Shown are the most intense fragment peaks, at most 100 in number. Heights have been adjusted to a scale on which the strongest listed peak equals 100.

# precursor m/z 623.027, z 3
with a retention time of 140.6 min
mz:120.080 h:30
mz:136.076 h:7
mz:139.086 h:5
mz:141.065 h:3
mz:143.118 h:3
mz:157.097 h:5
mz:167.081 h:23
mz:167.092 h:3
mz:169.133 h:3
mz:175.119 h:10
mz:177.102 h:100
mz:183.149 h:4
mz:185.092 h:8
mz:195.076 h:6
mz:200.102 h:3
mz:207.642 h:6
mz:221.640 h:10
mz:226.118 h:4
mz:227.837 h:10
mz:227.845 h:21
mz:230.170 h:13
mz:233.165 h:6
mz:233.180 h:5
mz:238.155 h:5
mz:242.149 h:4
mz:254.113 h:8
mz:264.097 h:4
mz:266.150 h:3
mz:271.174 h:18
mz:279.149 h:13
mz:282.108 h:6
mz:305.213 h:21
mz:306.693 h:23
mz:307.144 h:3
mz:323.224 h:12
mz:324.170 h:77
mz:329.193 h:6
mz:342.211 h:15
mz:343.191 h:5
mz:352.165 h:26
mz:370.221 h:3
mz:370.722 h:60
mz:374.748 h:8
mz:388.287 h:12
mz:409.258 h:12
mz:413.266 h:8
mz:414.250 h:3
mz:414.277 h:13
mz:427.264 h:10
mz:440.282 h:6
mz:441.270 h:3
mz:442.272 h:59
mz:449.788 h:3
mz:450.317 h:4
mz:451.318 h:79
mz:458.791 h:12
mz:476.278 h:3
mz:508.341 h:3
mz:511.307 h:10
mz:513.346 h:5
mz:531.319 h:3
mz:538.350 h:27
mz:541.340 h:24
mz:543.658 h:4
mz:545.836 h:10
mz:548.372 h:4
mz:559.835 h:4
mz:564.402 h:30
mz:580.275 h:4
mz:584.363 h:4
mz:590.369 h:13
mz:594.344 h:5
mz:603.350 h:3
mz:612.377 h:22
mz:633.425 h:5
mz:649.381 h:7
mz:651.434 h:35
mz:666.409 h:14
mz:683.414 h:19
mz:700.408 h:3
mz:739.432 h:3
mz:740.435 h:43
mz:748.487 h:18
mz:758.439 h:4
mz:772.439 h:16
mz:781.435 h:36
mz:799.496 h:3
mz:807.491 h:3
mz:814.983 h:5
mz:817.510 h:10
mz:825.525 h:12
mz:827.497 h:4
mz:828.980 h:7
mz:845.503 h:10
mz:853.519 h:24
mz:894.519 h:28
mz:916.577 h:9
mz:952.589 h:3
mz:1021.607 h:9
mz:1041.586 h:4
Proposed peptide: [TMTpro]-HVAAGLVS[Phospho]PSLK[TMTpro]
Est. probability: 0.99
PTMs: a TMTpro tag on the N-terminus, phosphorylation on S8 and a TMTpro tag on K12; Chemical formula: C69[13C]14H142N17[15N]4O24P; Cleavages seen: 11 of 11; From protein: Serine/arginine-rich splicing factor 11 (SRSF11, Q05519)
Marked peaks: [(451.318, "y1"), (564.402, "y2"), (651.434, "y3"), (748.487, "y4"), (374.748, "y4++"), (442.272, "b1"), (221.640, "b1++"), (541.340, "b2"), (271.174, "b2++"), (612.377, "b3"), (306.693, "b3++"), (683.414, "b4"), (342.211, "b4++"), (740.435, "b5"), (370.722, "b5++"), (853.519, "b6"), (427.264, "b6++"), (952.589, "b7"), (633.425, "y3-H2O"), (817.510, "y5-H3PO4"), (409.258, "y5-H3PO4++"), (916.577, "y6-H3PO4"), (458.791, "y6-H3PO4++"), (1021.607, "b8-H3PO4"), (511.307, "b8-H3PO4++"), (559.835, "b9-H3PO4++"), (603.350, "b10-H3PO4++"), (414.277, "a1"), (513.346, "a2"), (825.525, "a6"), (590.369, "prec-H3PO4+++"), (157.097, "PS-CO internal"), (167.081, "PS-H2O internal"), (185.092, "PS internal"), (200.102, "AAG internal"), (242.149, "VAA internal"), (305.213, "cleaved tag")]

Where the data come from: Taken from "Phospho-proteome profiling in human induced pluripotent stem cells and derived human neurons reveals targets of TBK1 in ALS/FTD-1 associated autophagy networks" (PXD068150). The material is from Homo sapiens. Proteins were subjected to digestion with trypsin. Ion dissociation was performed by HCD.